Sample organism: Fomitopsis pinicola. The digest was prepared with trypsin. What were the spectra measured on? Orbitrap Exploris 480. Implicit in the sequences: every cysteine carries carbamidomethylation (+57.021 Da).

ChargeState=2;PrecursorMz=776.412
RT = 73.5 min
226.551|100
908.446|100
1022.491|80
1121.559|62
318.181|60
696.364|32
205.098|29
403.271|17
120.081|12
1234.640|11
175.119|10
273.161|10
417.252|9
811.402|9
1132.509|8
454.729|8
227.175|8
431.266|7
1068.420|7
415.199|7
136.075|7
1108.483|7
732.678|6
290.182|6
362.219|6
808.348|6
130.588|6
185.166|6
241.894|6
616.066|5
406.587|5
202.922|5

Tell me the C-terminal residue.
It is arginine (R).

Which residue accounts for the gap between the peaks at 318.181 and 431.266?
Gap of 113.085 observed, consistent with residue mass 113.084 for leucine or isoleucine (L/I).

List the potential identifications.
- FGLIVNPDASVTYR, secure

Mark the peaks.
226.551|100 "unassigned"
908.446|100 "y8"
1022.491|80 "y9"
1121.559|62 "y10"
318.181|60 "b3"
696.364|32 "y6"
205.098|29 "b2"
403.271|17 "a4"
120.081|12 "F immonium"
1234.640|11 "y11"
175.119|10 "y1"
273.161|10 "unassigned"
417.252|9 "unassigned"
811.402|9 "y7"
1132.509|8 "unassigned"
454.729|8 "y8++"
227.175|8 "LI internal"
431.266|7 "b4"
1068.420|7 "unassigned"
415.199|7 "unassigned"
136.075|7 "Y immonium"
1108.483|7 "unassigned"
732.678|6 "unassigned"
290.182|6 "a3"
362.219|6 "unassigned"
808.348|6 "unassigned"
130.588|6 "unassigned"
185.166|6 "unassigned"
241.894|6 "unassigned"
616.066|5 "unassigned"
406.587|5 "unassigned"
202.922|5 "unassigned"

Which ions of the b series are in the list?
b2, b3 and b4.

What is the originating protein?
1,4-alpha-glucan-branching enzyme (FOMPIDRAFT_61895, S8F0M0, Fomitopsis schrenkii), residues 56 to 69.

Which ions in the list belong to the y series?
y1, y6, y7, y8, y9, y10 and y11.